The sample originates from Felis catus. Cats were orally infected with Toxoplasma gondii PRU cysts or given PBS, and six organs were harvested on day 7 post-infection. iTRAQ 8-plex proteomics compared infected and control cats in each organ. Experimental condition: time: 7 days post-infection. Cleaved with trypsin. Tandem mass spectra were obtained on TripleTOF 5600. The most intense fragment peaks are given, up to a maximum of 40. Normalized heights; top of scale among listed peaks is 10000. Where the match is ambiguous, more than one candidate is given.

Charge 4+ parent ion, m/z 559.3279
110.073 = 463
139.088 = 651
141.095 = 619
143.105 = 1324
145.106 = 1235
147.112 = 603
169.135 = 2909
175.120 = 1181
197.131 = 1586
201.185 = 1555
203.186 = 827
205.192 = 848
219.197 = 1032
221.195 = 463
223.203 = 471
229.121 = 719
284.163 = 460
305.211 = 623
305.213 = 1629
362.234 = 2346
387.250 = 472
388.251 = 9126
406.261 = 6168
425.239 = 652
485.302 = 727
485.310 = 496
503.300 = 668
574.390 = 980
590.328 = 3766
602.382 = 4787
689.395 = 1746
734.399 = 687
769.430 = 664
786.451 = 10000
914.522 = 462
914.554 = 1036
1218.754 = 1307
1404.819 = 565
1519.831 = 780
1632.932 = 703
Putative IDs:
1) (itraq8)-TPVIDADK(itraq8)PVSSQLR 99%
Precursor error: -3.0 ppm
Share of listed intensity explained: 63%
Cleavages seen: 10 of 14
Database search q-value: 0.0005
Observed mass: 2233.282 Da
Fragment ions: 169.135 [PV-CO internal]; 175.120 [y1]; 197.131 [PV internal]; 229.121 [ID internal]; 284.163 [PVS internal]; 305.213 [tag ion]; 406.261 [b1]; 425.239 [PVID internal]; 485.302 [b2-H2O]; 503.300 [y4]; 574.390 [a3]; 590.328 [y5]; 602.382 [b3]; 689.395 [y6]; 734.399 [DADK(itraq8) internal]; 769.430 [y7-NH3]; 786.451 [y7]; 1218.754 [y8]; 1404.819 [y10]; 1519.831 [y11]; 1632.932 [y12]